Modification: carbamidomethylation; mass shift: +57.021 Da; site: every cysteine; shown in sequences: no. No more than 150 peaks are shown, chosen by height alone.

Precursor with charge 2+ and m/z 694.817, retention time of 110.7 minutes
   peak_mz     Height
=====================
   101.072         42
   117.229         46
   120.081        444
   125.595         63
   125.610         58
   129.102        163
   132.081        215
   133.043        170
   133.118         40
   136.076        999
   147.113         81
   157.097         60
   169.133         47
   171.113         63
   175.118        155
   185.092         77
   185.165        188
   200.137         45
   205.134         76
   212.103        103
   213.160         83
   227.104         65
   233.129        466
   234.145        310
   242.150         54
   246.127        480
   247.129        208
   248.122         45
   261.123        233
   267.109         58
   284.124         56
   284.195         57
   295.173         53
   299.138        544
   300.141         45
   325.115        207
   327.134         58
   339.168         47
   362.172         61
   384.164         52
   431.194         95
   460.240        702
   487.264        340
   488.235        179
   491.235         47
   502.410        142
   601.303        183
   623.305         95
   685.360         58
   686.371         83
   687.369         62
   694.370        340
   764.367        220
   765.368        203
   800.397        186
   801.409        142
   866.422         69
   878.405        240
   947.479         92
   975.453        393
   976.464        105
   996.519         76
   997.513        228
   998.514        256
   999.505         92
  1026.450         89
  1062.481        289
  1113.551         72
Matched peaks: imm Y 136.076; a2 299.138; y8 975.453; y4 487.264; y9 1062.481; y7 878.405; y6 764.367; y6+i 765.368; y5 601.303; y8^2 488.235; y1 175.118; y8+i 976.464; y7-17^2 431.194; b2 327.134; a2+i 300.141; imm Q 101.072
Top hit: YYSPNYNPQSR
Certainty: 99%
Formula: C62H85N17O20; Share of listed intensity explained: 36%; Protein: Ceruloplasmin (CP, P00450); Position in protein: 490-500; Species: Homo sapiens; Observed mass: 1387.619 Da; Cleavage: one end was not made by the enzyme

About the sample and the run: Species in the dataset: Mycobacterium tuberculosis and Homo sapiens. Proteomic survey of sputum and blood plasma from people with active tuberculosis, latent tuberculosis and healthy individuals, aiming to find biomarkers that distinguish infection outcomes. The sample was digested using trypsin. The instrument in this experiment was Q Exactive; ions were fragmented by HCD.